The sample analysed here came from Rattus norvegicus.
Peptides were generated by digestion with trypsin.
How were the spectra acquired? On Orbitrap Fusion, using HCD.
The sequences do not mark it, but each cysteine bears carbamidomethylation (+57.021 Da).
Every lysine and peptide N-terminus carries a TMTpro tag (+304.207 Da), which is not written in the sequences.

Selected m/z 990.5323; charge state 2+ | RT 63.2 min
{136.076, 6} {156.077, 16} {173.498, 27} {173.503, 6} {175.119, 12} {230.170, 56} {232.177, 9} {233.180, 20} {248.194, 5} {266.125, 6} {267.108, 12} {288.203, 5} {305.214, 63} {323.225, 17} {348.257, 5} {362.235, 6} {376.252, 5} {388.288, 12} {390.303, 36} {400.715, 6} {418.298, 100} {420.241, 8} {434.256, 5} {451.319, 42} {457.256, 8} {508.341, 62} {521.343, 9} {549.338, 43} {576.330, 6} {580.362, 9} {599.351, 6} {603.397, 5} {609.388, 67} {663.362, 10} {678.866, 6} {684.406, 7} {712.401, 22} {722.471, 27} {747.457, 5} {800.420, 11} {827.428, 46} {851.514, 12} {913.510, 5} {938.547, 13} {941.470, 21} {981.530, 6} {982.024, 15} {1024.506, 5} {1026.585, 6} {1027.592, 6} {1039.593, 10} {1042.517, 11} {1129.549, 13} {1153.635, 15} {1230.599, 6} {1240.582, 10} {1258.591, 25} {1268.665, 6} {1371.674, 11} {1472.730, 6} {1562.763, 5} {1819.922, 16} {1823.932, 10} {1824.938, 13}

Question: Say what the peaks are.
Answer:
y1: 451.319
y2: 508.341
y3: 609.388
y4: 722.471
y5: 851.514
y6: 938.547
y7: 1039.593
y8: 1153.635
y9: 1268.665
y11: 1562.763
b1: 418.298
b2: 549.338
b3: 712.401
b4: 827.428
b5: 941.470
b6: 1042.517
b7: 1129.549
b8: 1258.591
b9: 1371.674
b10: 1472.730
b6-H2O: 1024.506
b8-H2O: 1240.582
a1: 390.303
a2: 521.343
a3: 684.406
a8: 1230.599
precursor-H2O++: 981.530
precursor-NH3++: 982.024
Y immonium: 136.076
cleaved tag: 305.214

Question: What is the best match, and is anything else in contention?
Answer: LMYDNTSEITGK
Chance of being right: 99%
Alternatives: none close

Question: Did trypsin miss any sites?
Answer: The peptide contains none.

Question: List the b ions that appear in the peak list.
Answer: b1, b2, b3, b4, b5, b6, b7, b8, b9 and b10.